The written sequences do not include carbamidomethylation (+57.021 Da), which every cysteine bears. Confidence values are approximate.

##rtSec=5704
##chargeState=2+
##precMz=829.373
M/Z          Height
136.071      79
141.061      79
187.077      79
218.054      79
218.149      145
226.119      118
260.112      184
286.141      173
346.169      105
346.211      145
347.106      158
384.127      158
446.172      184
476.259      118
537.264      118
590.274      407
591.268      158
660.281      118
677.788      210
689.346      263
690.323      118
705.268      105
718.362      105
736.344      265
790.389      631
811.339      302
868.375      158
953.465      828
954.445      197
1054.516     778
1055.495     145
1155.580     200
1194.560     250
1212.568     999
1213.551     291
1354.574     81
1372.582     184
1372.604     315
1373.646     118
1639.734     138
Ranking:
1. GEVCGTTYTVDEQAK [99%]
Modified residues: only the fixed ones
Chemical formula: C68H108N18O28S
Calculated mass: 1656.7301 Da
Matched intensity: 61%
Fragment ions: 218.149 (y2); 286.141 (b3); 346.211 (y3); 446.172 (b4); 590.274 (y5); 677.788 (y12-H2O(2+)); 689.346 (y6); 736.344 (y13(2+)); 790.389 (y7); 953.465 (y8); 1054.516 (y9); 1194.560 (y11-H2O); 1212.568 (y11); 1354.574 (y12-H2O); 1372.604 (y12)

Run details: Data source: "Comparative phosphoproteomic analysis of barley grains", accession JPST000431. The peptides come from proteins digested with trypsin. Recorded on TripleTOF 5600.